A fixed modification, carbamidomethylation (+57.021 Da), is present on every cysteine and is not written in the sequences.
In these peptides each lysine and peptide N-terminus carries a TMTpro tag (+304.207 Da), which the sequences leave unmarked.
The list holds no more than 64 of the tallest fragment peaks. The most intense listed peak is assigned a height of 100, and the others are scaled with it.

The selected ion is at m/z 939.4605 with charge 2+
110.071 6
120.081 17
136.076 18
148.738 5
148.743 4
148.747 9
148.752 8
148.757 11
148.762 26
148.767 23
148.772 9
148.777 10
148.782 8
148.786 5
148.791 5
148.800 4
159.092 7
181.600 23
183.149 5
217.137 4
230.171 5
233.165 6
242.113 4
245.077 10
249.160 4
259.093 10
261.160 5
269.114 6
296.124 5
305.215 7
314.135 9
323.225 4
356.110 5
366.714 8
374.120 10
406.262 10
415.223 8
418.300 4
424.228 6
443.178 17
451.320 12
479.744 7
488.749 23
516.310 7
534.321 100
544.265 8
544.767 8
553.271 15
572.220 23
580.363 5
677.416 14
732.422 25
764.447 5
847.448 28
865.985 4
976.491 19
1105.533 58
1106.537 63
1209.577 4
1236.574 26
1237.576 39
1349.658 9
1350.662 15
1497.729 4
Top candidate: TQPTDEEMLFIYS
Confidence: confident
PTMs: only the fixed ones; Calculated mass: 1876.9089 Da; Mass error: -1.3 ppm; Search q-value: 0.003; From protein: Acyl-CoA-binding protein (Dbi, P31786); Protein's organism: Mus musculus; Neutral mass: 1876.906 Da; Cleavage: one end was not made by the enzyme; Order taken from the database: P3-T4, F10-I11, Y12-S13
What each peak is:
- imm F, 120.081
- imm Y, 136.076
- y_2, 269.114
- internal PTD-H2O, 296.124
- intact tag, 305.215
- internal PTD, 314.135
- internal DEE-H2O, 356.110
- internal DEE, 374.120
- b_1, 406.262
- internal PTDE, 443.178
- b_2-H2O, 516.310
- b_2, 534.321
- internal PTDEE, 572.220
- b_4, 732.422
- b_5, 847.448
- b_6, 976.491
- b_7, 1105.533
- b_7 M+1, 1106.537
- b_8, 1236.574
- b_8 M+1, 1237.576
- b_9, 1349.658
- b_9 M+1, 1350.662

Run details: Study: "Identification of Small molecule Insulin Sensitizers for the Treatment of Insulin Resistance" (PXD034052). Species: Mus musculus. Experimental condition: multiplex: pooled TMTpro-16plex channels of mixed experimental conditions. Protease for the digest: trypsin. Peptides were fragmented with HCD and the spectra were recorded on Orbitrap Eclipse.